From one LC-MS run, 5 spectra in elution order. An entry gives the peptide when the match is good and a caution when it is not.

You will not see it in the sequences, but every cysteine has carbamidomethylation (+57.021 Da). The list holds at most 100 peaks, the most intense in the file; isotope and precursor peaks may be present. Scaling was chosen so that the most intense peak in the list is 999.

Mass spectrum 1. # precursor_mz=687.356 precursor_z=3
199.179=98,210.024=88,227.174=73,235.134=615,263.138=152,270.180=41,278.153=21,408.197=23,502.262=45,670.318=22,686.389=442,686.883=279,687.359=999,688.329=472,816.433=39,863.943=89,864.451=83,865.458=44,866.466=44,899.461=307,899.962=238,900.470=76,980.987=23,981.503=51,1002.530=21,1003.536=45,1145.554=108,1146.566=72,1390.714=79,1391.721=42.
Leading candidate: VYAGAAHPHTAQ[+0.9840]QPQELKI
Confidence: very low
Next best: VYAGAAHPHTAQQPQ[+0.9840]ELKI [very low]; VYAGAAHPHTAQQ[+0.9840]PQELKI [very low]
Fragment ions for the first candidate: 899.461: y17++, 899.962: y17++ 13C, 263.138: b2+, 863.943: y16++, 864.451: y16++ 13C, 1390.714: y12+, 900.470: y17++ 13C2, 1391.721: y12+ 13C, 980.987: y18++, 670.318: b7+

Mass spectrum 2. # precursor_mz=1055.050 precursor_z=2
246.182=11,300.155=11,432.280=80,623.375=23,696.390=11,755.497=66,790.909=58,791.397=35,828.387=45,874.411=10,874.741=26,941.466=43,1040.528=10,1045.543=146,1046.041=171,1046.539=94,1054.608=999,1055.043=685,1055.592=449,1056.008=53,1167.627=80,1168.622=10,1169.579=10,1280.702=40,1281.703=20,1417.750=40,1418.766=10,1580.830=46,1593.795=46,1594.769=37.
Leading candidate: ELGVEYHIVEKDTYSVVK selected as M+1
Confidence: very high
Next best: none
Molecular formula: C96H150N22O31
Calculated mass: 2107.0837 Da
Species: Pseudomonas putida
Fragment ions: 1046.041: p-H2O++ 13C, 1045.543: p-H2O++, 1046.539: p-H2O++ 13C2, 1167.627: y10+, 432.280: y4+, 790.909: y13++, 1580.830: y13+, 828.387: b7+, 941.466: b8+, 1417.750: y12+, 1280.702: y11+, 1281.703: y11+ 13C, 246.182: y2+, 696.390: y6+, 300.155: b3+, 1040.528: b9+, 1168.622: y10+ 13C, 1169.579: b10+

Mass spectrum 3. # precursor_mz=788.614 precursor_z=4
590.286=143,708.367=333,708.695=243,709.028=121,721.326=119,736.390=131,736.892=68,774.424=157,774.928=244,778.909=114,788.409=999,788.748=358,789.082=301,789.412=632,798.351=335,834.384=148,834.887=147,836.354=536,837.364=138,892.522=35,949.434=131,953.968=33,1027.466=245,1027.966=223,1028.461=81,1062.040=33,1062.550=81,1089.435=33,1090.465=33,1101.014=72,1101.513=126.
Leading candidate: GKVTHCDPRPEGGFEVGTEFIDMTDAQR selected as M+2
Confidence: high
Next best: none
Molecular formula: C133H205N39O46S2
Calculated mass: 3148.4342 Da
Species: Pseudomonas putida
Fragment ions: 836.354: y7+, 798.351: b7+, 1027.466: b19++, 1027.966: b19++ 13C, 834.384: b15++, 834.887: b15++ 13C, 590.286: y5+, 837.364: y7+ 13C, 949.434: y8+, 721.326: y6+, 1028.461: b19++ 13C2

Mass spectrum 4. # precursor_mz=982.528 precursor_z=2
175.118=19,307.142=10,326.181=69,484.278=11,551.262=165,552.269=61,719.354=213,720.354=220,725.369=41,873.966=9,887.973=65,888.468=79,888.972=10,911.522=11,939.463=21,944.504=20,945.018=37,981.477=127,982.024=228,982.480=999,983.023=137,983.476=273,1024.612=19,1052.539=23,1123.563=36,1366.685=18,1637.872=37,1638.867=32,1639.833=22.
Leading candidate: GLLEALDKAIELDQQHIG selected as M+1
Confidence: high
Next best: none
Molecular formula: C86H143N23O29
Calculated mass: 1962.0422 Da
Species: Pseudomonas putida
Fragment ions: 982.024: p++, 888.468: y16-NH3++, 326.181: y3+, 887.973: b16++, 1637.872: b15+, 945.018: y17-NH3++, 1123.563: y10+, 1638.867: b15+ 13C, 1052.539: y9+, 939.463: y8+, 944.504: b17++, 1024.612: b10+, 1366.685: y12+, 911.522: b9+, 484.278: b5+, 888.972: y16-NH3++ 13C

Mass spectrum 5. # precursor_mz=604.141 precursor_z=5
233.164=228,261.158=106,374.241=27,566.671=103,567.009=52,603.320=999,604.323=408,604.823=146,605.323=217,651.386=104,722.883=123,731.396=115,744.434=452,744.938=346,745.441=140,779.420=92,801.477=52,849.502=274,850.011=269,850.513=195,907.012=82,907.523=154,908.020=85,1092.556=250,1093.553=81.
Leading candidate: FILLDEPFAGVDPISVGDIKQIIHHLK selected as M+2
Confidence: high
Next best: none
Molecular formula: C142H224N34O38
Calculated mass: 3013.6641 Da
Fragment ions: 744.434: y13++, 744.938: y13++ 13C, 849.502: y15++, 850.011: y15++ 13C, 233.164: a2+, 850.513: y15++ 13C2, 745.441: y13++ 13C2, 731.396: b6+, 261.158: b2+, 651.386: y11++, 566.671: y15+++, 907.012: y16++, 567.009: y15+++ 13C, 374.241: b3+

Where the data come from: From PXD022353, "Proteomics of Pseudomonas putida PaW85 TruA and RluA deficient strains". Source organism: Pseudomonas putida KT2440. Digestion: trypsin. MS used: LTQ Orbitrap XL.